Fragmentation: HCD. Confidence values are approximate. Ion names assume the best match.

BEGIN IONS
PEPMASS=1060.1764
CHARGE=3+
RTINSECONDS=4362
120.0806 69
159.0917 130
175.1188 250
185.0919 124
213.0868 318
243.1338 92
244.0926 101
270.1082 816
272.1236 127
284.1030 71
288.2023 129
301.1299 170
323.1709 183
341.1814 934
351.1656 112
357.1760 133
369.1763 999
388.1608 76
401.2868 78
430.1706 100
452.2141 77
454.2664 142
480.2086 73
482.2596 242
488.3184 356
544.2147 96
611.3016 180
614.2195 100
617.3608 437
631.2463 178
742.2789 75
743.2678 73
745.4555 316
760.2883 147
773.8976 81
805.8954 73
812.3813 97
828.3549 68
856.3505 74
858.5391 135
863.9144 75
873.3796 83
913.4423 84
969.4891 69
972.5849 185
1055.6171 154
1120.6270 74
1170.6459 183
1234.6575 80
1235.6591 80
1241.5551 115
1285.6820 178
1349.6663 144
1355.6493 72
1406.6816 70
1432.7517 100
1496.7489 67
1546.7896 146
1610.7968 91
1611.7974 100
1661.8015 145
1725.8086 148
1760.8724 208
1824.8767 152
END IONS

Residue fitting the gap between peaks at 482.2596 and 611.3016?
Subtraction gives 129.0420, which matches the residue mass of glutamate (E) (129.0426).

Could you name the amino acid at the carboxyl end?
Arginine, R.

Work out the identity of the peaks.
175.1188 y1, 288.2023 y2, 401.2868 y3, 488.3184 y4, 617.3608 y5, 745.4555 y6, 858.5391 y7, 972.5849 y8, 1349.6663 y11, 1496.7489 y12, 1610.7968 y13, 805.8954 y13²⁺, 1725.8086 y14, 1824.8767 y15, 969.4891 y16²⁺, 213.0868 b2, 270.1082 b3, 369.1763 b4, 482.2596 b5, 611.3016 b6, 812.3813 b8, 1055.6171 y9-CH4SO, 1170.6459 y10-CH4SO, 1546.7896 y13-CH4SO, 773.8976 y13-CH4SO²⁺, 1661.8015 y14-CH4SO, 1760.8724 y15-CH4SO, 351.1656 b4-H2O, 185.0919 a2, 341.1814 a4, 454.2664 a5, 243.1338 IE internal, 244.0926 NE internal, 272.1236 DGV internal, 301.1299 NW internal, 357.1760 NEI internal, 388.1608 SNW internal, 430.1706 WNE internal, 544.2147 NWNE internal, 120.0806 Imm-F, 159.0917 Imm-W, 1611.7974 y13 isotope

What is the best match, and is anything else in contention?
PDGVIESNWNEIVDNFDDM(ox)NLKESLLR
Assignment confidence: 0.99

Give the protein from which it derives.
Eukaryotic initiation factor 4A-II (EIF4A2, Q14240), residues 20 to 46.

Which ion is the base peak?
m/z 369.1763 = b4; the first 4 residues (PDGV), charge 1+.

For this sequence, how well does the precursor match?
Error +4.7 ppm vs. calculated m/z 1060.1714.

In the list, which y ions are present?
y1, y2, y3, y4, y5, y6, y7, y8, y11, y12, y13, y14, y15 and y16.